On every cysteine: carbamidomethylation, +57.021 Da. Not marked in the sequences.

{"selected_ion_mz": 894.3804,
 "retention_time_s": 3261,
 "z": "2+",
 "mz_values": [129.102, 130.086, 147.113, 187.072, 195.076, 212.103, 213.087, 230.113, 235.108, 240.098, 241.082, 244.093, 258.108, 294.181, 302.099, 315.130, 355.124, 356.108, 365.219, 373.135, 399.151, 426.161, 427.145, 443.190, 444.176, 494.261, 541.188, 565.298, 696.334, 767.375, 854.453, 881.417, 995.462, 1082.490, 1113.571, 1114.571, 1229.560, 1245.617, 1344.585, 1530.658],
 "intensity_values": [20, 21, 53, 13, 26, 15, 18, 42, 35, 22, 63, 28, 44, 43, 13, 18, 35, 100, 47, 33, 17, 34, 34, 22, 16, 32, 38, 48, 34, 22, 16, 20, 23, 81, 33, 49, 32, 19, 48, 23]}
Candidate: QEDAN[Deamidated]FSNNAMAEAFK
Probability: 99%
Modified residues: deamidation on N5 | Chemical formula: C75H110N20O29S | Monoisotopic mass: 1786.7468 Da | Mass error: -0.3 ppm | Intensity explained: 80% | Cleavages seen: 14 of 15 | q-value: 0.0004 | Protein's organism: Escherichia coli | Observed mass: 1786.746 Da | Residues whose order the peaks leave open: Q1-E2
Fragment matches: 147.113 y1, 294.181 y2, 365.219 y3, 494.261 y4, 565.298 y5, 696.334 y6, 767.375 y7, 881.417 y8, 995.462 y9, 1082.490 y10, 1229.560 y11, 1344.585 y12, 1530.658 y14, 258.108 b2, 373.135 b3, 444.176 b4, 129.102 y1-H2O, 130.086 y1-NH3, 240.098 b2-H2O, 241.082 b2-NH3, 355.124 b3-H2O, 356.108 b3-NH3, 426.161 b4-H2O, 427.145 b4-NH3, 541.188 b5-H2O, 230.113 a2, 187.072 DA internal, 235.108 FS internal, 302.099 DAN[Deamidated] internal

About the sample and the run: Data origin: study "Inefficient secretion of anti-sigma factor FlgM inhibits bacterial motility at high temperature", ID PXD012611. The material is from Escherichia coli. Sample conditions: run type: fraction series; material: cells; pool: peptides of all growth temperatures (37°C and 42°C); extract: high pH reversed-phase peptide fraction. Protein digestion was performed with trypsin. Acquisition was done on Q Exactive.